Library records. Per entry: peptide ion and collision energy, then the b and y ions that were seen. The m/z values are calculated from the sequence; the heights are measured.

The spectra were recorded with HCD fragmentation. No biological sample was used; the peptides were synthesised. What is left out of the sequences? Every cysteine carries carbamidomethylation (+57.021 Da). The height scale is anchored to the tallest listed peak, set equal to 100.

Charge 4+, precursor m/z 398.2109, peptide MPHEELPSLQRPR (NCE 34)
{175.119, 83} <y1>
{186.115, 3} <y4+++>
{272.172, 20} <y2>
{278.669, 3} <y4++>
{285.172, 9} <y7+++>
{335.211, 8} <y5++>
{366.159, 4} <b3>
{378.727, 37} <y6++>
{427.254, 100} <y7++>
{454.581, 31} <y11+++>
{483.796, 18} <y8++>
{495.202, 6} <b4>
{548.317, 18} <y9++>
{556.331, 5} <y4>
{612.838, 47} <y10++>
{624.245, 11} <b5>
{669.415, 3} <y5>
{681.368, 12} <y11++>
{756.448, 11} <y6>
{853.500, 13} <y7>

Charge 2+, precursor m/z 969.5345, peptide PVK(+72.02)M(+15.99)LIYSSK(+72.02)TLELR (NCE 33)
{175.119, 64} <y1>
{197.128, 27} <b2>
{288.203, 24} <y2>
{397.245, 53} <b3>
{544.280, 31} <b4>
{657.364, 35} <b5>
{770.448, 14} <b6>
{882.479, 21} <b14++>
{918.525, 15} <y7>
{1005.557, 51} <y8>
{1168.621, 100} <y9>
{1281.705, 55} <y10>
{1394.789, 33} <y11>

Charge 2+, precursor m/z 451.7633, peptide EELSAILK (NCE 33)
{147.113, 52} <y1>
{259.092, 15} <b2>
{260.197, 73} <y2>
{322.721, 2} <y6++>
{373.281, 20} <y3>
{444.318, 29} <y4>
{531.350, 100} <y5>
{644.434, 47} <y6>
{773.477, 4} <y7>

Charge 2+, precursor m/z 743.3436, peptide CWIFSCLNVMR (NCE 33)
{175.119, 14} <y1>
{306.159, 6} <y2>
{347.117, 62} <b2>
{405.228, 4} <y3>
{460.201, 18} <b3>
{519.271, 6} <y4>
{632.355, 7} <y5>
{792.385, 13} <y6>
{879.418, 48} <y7>
{1026.486, 100} <y8>
{1139.570, 73} <y9>
{1325.649, 3} <y10>

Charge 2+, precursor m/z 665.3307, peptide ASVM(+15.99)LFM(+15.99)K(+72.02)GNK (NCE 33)
{147.113, 22} <y1>
{159.076, 13} <b2>
{258.145, 31} <b3>
{261.156, 14} <y2>
{318.177, 26} <y3>
{405.180, 32} <b4>
{518.293, 39} <y4>
{535.256, 6} <b9++>
{536.762, 18} <y8++>
{586.296, 6} <y9++>
{665.329, 51} <y5>
{665.333, 51} <b6>
{812.397, 100} <y6>
{925.481, 100} <y7>
{1072.517, 43} <y8>
{1171.585, 4} <y9>

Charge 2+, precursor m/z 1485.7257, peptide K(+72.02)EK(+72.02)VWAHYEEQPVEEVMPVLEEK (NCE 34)
{147.113, 16} <y1>
{276.155, 24} <y2>
{330.166, 19} <b2>
{405.198, 20} <y3>
{518.282, 50} <y4>
{530.282, 59} <b3>
{629.350, 16} <b4>
{714.403, 100} <y6>
{845.444, 27} <y7>
{886.467, 11} <b6>
{1023.526, 23} <b7>
{1186.589, 17} <b8>
{1315.632, 18} <b9>
{1398.719, 27} <y12>
{1444.674, 19} <b10>
{1572.733, 33} <b11>

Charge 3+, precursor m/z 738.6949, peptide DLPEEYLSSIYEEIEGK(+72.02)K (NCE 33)
{147.113, 42} <y1>
{229.118, 33} <b2>
{326.171, 18} <b3>
{347.229, 28} <y2>
{404.250, 41} <y3>
{533.293, 55} <y4>
{646.377, 38} <y5>
{775.420, 56} <y6>
{904.462, 55} <y7>
{1067.526, 100} <y8>
{1354.674, 21} <y11>